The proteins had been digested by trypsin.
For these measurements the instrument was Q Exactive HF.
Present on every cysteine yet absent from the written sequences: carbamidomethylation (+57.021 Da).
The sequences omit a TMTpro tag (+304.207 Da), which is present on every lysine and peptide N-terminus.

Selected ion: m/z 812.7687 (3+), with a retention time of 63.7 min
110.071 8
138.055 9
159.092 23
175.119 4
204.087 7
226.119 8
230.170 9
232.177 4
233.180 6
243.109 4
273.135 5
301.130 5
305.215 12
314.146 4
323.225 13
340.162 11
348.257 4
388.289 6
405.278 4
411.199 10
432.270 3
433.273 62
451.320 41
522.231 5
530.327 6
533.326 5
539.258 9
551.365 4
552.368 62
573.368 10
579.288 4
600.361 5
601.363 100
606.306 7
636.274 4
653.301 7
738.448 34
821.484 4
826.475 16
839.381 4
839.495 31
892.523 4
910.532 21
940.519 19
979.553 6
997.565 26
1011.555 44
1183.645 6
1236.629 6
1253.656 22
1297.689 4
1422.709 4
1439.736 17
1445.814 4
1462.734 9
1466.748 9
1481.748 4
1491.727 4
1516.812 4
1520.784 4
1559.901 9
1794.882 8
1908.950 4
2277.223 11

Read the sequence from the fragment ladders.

Given a precursor m/z of 812.7687 and a charge of 3+, the neutral mass equals 2435.284 Da.

y series from the C-terminal end, starting value H2O + H+ (19.018):
y1 451.320: +432.302 = K(+304.21)
y2 552.368: +101.048 = T
y3 738.448: +186.080 = W
y4 839.495: +101.047 = T
y5 910.532: +71.037 = A
y6 997.565: +87.033 = S
y7 1183.645: +186.080 = W
y8 1297.689: +114.044 = N
Gap from the last y ion to MH+: 1138.60 = residues not identified by this step

Starting from a proton (1.007), the b series reads from the N-terminus:
b1 433.273: +432.266 = Q with the terminal +304.21
b2 530.327: +97.054 = P
b3 601.363: +71.036 = A
b5 826.475: +225.112 = maybe P + Q; order not shown
b6 940.519: +114.044 = N
b7 1011.555: +71.036 = A
b9 1253.656: +242.101 = maybe N + Q; order not shown
b10 1439.736: +186.080 = W

From b 1011.555, y 1297.689 and the neutral mass: 128.05 = Q

The steps fix QPA(225.112 Da)NAQNWSATWTK, where a mass stands for residues that they leave open.

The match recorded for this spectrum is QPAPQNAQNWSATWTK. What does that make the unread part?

225.112 Da is PQ, whose residues add up to 225.111.
The peptide's calculated mass is 2435.284 Da.

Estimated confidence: 99%
Assigned peaks: 451.320: y1 | 552.368: y2 | 738.448: y3 | 839.495: y4 | 910.532: y5 | 997.565: y6 | 1183.645: y7 | 1297.689: y8 | 433.273: b1 | 530.327: b2 | 601.363: b3 | 826.475: b5 | 940.519: b6 | 1011.555: b7 | 1253.656: b9 | 1439.736: b10 | 821.484: y4-H2O | 892.523: y5-H2O | 979.553: y6-H2O | 1236.629: b9-NH3 | 1422.709: b10-NH3 | 405.278: a1 | 573.368: a3 | 226.119: int. PQ | 243.109: int. QN | 273.135: int. NW-CO | 301.130: int. NW | 314.146: int. QNA | 340.162: int. PQN | 411.199: int. APQN | 539.258: int. PQNAQ | 579.288: int. PAPQNA | 653.301: int. PQNAQN | 159.092: immonium W | 305.215: cleaved tag